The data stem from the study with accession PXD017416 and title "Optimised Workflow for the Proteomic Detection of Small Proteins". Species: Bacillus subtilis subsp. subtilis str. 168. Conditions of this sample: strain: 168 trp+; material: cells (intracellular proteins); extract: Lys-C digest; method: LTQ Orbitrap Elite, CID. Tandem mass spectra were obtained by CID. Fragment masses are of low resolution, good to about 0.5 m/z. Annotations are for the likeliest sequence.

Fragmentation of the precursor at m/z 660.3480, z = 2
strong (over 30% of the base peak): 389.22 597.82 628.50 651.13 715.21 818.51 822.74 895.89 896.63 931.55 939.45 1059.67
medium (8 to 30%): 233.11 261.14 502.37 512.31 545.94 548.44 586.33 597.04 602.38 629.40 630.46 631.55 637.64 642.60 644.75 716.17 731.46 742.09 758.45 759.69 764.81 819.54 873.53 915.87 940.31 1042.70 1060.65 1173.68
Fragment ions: 602.38 = y5, 731.46 = y6 +E, 818.51 = y7 +S, 931.55 = y8 +L, 1059.67 = y9 +Q, 261.14 = b2 +M[Oxidation]I, 389.22 = b3 +Q, 502.37 = b4 +L, 1173.68 = b10, 1042.70 = y9-NH3, 233.11 = a2, 651.13 = parent-H2O++, 819.54 = y7 M+1, 1060.65 = y9 M+1
Sequences that fit: {"M[Oxidation]IQLSEDQIVK": "near certain, 99%"}
Chemical formula: C56H98N14O20S
Share of listed intensity explained: 43%
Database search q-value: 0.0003
From protein: Arginine biosynthesis bifunctional protein ArgJ (argJ, P36843)
Location: 1-11
Species: Bacillus subtilis
Neutral mass: 1318.681 Da